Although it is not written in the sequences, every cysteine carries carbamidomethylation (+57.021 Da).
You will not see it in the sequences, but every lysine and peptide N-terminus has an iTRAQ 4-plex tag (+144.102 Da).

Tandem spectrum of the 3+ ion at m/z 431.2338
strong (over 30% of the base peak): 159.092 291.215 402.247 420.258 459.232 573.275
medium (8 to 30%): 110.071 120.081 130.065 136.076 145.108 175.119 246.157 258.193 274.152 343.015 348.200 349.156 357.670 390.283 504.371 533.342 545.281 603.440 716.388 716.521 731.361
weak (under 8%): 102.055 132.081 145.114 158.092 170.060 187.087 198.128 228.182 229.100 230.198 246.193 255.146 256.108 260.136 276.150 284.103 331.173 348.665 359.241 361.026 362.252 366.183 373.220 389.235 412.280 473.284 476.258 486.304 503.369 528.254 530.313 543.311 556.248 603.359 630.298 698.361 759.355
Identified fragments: Imm-E = 102.055, tag ion = 145.108, Imm-W = 159.092, a1 = 246.157, b1 = 274.152, y1 = 291.215, b2 = 331.173, y2-H2O = 402.247, y2 = 420.258, b3 = 459.232, y3 = 533.342, a4 = 545.281, b4-NH3 = 556.248, b4 = 573.275, a5 = 731.361, b5 = 759.355
Rank 1: EGQNWLEK
Confidence: secure, 99%
Alternative assignments: none found
Chemical formula: C52[13C]6H90N14[15N]2O17; Matched intensity: 59%; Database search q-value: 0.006; Protein's organism: Mus musculus; Measured neutral mass: 1290.680 Da; Order not fixed by the main ion series: none

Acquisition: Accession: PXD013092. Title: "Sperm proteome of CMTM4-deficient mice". This one is from Mus musculus. Conditions of this sample: material: sperm; itraq mix: Cmtm4 knockout and wild type. The protease used was trypsin. MS instrument: Q Exactive.